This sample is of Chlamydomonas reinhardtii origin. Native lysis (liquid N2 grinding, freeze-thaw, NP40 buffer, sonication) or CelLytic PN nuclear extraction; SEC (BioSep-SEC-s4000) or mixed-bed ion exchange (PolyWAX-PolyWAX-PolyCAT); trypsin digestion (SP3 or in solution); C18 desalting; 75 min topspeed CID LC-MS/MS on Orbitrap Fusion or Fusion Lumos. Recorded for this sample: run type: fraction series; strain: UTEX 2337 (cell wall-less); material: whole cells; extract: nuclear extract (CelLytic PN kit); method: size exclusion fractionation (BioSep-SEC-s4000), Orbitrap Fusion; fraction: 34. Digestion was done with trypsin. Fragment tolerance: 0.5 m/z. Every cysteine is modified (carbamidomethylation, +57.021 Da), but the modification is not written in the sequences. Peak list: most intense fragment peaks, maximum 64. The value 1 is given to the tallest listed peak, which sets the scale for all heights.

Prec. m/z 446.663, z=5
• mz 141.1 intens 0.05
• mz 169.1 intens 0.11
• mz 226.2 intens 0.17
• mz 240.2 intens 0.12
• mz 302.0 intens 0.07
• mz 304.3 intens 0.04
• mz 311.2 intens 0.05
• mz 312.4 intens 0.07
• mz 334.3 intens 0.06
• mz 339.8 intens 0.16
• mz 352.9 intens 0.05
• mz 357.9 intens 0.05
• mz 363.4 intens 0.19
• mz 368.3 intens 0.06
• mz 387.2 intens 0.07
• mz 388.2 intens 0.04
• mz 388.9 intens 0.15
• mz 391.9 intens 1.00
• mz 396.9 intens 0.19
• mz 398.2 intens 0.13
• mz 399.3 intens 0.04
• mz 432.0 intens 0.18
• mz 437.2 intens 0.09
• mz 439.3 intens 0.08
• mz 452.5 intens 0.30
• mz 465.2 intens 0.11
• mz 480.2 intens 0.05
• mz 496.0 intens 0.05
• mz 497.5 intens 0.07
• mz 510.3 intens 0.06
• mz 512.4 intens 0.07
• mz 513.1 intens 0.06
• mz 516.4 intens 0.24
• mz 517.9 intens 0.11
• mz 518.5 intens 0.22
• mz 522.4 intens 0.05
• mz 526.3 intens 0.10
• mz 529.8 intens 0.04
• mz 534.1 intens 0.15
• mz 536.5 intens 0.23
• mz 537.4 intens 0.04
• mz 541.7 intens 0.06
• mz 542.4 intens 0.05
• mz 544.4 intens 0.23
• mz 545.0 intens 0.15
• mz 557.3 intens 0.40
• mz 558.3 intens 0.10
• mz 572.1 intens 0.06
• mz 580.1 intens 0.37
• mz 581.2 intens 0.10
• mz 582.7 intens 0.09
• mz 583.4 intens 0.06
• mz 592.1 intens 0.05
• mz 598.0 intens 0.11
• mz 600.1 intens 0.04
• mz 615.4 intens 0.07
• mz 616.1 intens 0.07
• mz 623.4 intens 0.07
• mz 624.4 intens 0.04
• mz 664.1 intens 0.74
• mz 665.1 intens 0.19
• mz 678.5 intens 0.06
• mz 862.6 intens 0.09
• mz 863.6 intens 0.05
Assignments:
| m/z | ion |
|---|---|
| 398.2 | y4+ |
| 526.3 | y5+ |
| 623.4 | y6+ |
| 862.6 | y9+ |
| 432.0 | y9++ |
| 544.4 | y11++ |
| 580.1 | y12++ |
| 615.4 | y13++ |
| 664.1 | y14++ |
| 598.0 | y19+++ |
| 169.1 | b2+ |
| 240.2 | b3+ |
| 311.2 | b4+ |
| 439.3 | b5+ |
| 678.5 | b8+ |
| 339.8 | b8++ |
| 452.5 | b10++ |
| 226.2 | y2-H2O+ |
| 141.1 | a2+ |
| 399.3 | y4+ iso1 |
| 624.4 | y6+ iso1 |
| 863.6 | y9+ iso1 |
Peptide matches:
1) PAAAKPAAPQPAAPKPAAPKPGPK [90%]
Chemical formula: C103H169N29O26 | Explained intensity: 39% | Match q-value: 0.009 | Source protein: Uncharacterized protein (CHLRE_06g285401v5, A0A2K3DPX1) | Species: Chlamydomonas reinhardtii | Neutral mass: 2228.279 Da